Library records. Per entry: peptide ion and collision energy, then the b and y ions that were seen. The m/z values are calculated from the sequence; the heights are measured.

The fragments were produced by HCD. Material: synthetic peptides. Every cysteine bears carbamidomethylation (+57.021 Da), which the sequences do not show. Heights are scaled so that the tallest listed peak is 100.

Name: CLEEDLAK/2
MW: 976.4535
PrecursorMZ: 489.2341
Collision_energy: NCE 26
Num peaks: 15
147.113 9 y1
218.150 9 y2
274.122 22 b2
331.234 9 y3
352.677 1 y6^2+
403.165 7 b3
409.219 2 y7^2+
446.261 7 y4
532.207 1 b4
575.304 21 y5
647.234 4 b5
704.346 100 y6
760.318 1 b6
817.430 16 y7
831.355 1 b7

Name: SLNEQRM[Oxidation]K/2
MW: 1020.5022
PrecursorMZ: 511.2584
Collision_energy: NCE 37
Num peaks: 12
147.113 37 y1
201.123 86 b2
294.148 15 y2
315.166 18 b3
354.179 15 y5^2+
411.200 28 y6^2+
450.249 20 y3
467.742 13 y7^2+
578.308 51 y4
707.350 49 y5
728.369 10 b6
821.393 100 y6

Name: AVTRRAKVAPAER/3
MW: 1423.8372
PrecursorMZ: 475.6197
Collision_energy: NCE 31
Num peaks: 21
171.113 8 b2
175.119 63 y1
236.629 12 y4^2+
272.148 3 y5^2+
292.685 20 b5^2+
328.204 4 b6^2+
375.199 4 y3
392.251 12 b7^2+
441.785 6 b8^2+
472.251 45 y4
477.304 14 b9^2+
499.299 8 y9^2+
525.830 2 b10^2+
543.289 29 y5
561.349 22 b11^2+
625.870 100 b12^2+
627.873 3 y11^2+
642.357 16 y6
655.400 2 b6
770.452 5 y7
841.489 6 y8

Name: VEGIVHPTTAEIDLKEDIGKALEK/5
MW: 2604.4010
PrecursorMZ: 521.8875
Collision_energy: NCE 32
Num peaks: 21
147.113 62 y1
229.118 99 b2
286.140 14 b3
379.742 96 y7^2+
389.239 14 y3
415.247 20 y11^3+
460.277 32 y4
491.284 18 y13^3+
565.824 28 y10^2+
622.366 89 y11^2+
645.393 62 y6
679.880 100 y12^2+
736.422 24 y13^2+
777.425 15 b22^3+
800.943 19 y14^2+
836.462 28 y15^2+
873.504 19 y8
986.036 21 y18^2+
1002.547 23 y9
1134.579 20 b11
1247.663 16 b12

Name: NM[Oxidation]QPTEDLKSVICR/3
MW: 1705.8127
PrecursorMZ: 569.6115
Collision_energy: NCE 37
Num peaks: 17
175.119 35 y1
262.086 33 b2
335.150 12 y2
381.718 7 y6^2+
438.260 9 y7^2+
448.234 22 y3
537.250 9 b9^2+
547.302 18 y4
560.295 11 y9^2+
610.819 14 y10^2+
634.334 100 y5
659.345 38 y11^2+
762.429 35 y6
875.513 13 y7
990.540 16 y8
1119.583 9 y9
1220.630 10 y10

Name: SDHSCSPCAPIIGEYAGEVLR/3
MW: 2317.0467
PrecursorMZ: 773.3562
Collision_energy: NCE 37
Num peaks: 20
175.119 47 y1
288.203 16 y2
340.125 11 b3
387.271 11 y3
427.157 14 b4
501.674 9 b9^2+
516.314 6 y4
550.200 9 b10^2+
573.336 39 y5
587.188 12 b5
644.373 32 y6
674.220 29 b6
807.436 41 y7
931.303 12 b8
936.479 19 y8
993.500 100 y9
1002.340 30 b9
1106.584 44 y10
1212.477 9 b11
1316.721 15 y12

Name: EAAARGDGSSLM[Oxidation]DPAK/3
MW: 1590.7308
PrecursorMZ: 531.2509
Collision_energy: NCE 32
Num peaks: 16
147.113 36 y1
201.087 9 b2
218.150 6 y2
315.203 91 y3
345.678 17 y6^2+
389.194 7 y7^2+
430.230 28 y4
577.265 100 y5
625.296 26 y12^2+
660.814 27 y13^2+
671.311 6 b7
690.349 50 y6
696.333 68 y14^2+
731.851 15 y15^2+
777.381 39 y7
864.413 14 y8

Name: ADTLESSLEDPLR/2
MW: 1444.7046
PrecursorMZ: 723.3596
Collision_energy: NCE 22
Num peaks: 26
175.119 9 y1
187.071 6 b2
288.119 47 b3
385.256 53 y3
401.203 29 b4
415.224 1 y7^2+
458.740 1 y8^2+
500.283 48 y4
523.262 3 y9^2+
530.246 47 b5
579.804 10 y10^2+
617.278 17 b6
629.325 60 y5
630.328 37 y11^2+
687.841 2 y12^2+
704.310 10 b7
742.409 39 y6
817.394 9 b8
829.441 45 y7
916.473 100 y8
946.436 10 b9
1045.516 69 y9
1061.463 9 b10
1158.600 11 y10
1259.648 3 y11
1271.600 2 b12

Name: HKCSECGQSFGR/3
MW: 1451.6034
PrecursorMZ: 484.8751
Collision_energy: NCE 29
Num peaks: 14
175.119 7 y1
232.140 15 y2
266.161 8 b2
321.637 11 b5^2+
379.209 31 y3
401.652 21 b6^2+
406.179 9 y7^2+
430.163 14 b7^2+
466.241 100 y4
494.192 11 b8^2+
594.299 18 y5
642.266 10 b5
651.321 51 y6
811.352 17 y7